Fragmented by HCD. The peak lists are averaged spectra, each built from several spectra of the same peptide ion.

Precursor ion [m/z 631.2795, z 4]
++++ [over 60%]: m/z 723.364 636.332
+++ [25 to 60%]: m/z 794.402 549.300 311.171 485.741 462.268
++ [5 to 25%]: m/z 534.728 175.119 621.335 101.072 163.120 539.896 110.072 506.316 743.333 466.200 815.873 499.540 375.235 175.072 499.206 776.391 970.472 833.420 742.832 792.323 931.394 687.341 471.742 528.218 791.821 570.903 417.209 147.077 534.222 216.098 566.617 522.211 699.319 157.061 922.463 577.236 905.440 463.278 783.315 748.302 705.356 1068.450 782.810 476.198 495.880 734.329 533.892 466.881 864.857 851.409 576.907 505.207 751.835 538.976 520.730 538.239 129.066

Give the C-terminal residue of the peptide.
It is arginine (R).

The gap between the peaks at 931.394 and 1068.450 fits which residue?
The gap is 137.056, which matches histidine (H), residue mass 137.059.

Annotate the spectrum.
y1 +R	175.119
y3 +SL	375.235
y4 +S	462.268
y5 +S	549.300
y6 +S	636.332
y7 +S	723.364
y8 +A	794.402
y9 +Q	922.463
b6	931.394
b6^2+	466.200
b7 +H	1068.450
b7^2+	534.728
b11^3+	476.198
b12^3+ +S	505.207
b13^3+ +S	534.222
b14^2+ +Q	864.857
b14^3+	576.907
y7-H2O	705.356
y8-H2O	776.391
y9-NH3	905.440
b4-H3PO4	621.335
b4-H3PO4^2+	311.171
b6-H3PO4	833.420
b6-H3PO4^2+	417.209
b7-H3PO4	970.472
b7-H3PO4^2+	485.741
b12-H2O^2+	748.302
b13-H3PO4^2+	751.835
b13-H2O^2+	791.821
b14-H3PO4^2+	815.873
int SS-CO	147.077
int SS-H2O	157.061
int SS	175.072
int SQ	216.098
imm. Q	101.072
imm. H	110.072
y4 isotope	463.278
b14^3+ isotope	577.236
b13-H2O^2+ isotope	792.323

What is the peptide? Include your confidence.
(itraq4)-NRHS(ph)PDHPGM(ox)GSSQASSSSSLR - 99%

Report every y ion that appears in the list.
y1, y3, y4, y5, y6, y7, y8 and y9.

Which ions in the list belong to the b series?
b6, b7, b11, b12, b13 and b14.